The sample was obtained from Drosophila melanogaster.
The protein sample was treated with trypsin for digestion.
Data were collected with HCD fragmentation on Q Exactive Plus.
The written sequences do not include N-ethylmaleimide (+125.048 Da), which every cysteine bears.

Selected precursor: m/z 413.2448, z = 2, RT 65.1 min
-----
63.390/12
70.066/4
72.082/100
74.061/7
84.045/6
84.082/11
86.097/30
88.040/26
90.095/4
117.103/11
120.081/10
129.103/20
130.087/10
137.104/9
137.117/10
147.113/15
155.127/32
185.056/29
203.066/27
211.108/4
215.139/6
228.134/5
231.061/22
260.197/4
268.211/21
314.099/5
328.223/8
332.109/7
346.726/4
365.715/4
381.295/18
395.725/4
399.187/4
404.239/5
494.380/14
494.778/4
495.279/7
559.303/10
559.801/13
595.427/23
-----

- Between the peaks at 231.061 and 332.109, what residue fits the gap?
  A difference of 101.048 is observed; it matches threonine (T), residue mass 101.048.

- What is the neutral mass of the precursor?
  Take the m/z, subtract 1.00728, multiply what remains by 2, and you get 824.475 Da.

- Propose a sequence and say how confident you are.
  DDTLLLK(+8)
Match probability: 99%

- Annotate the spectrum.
  155.127 y1, 86.097 imm. L/I, 203.066 a2, 88.040 a1, 595.427 y5, 231.061 b2, 268.211 y2, 381.295 y3, 494.380 y4, 137.117 y1-H2O, 328.223 TLL internal, 74.061 imm. T, 332.109 b3, 215.139 TL internal, 404.239 prec-H2O++, 314.099 b3-H2O, 346.726 y6-H2O++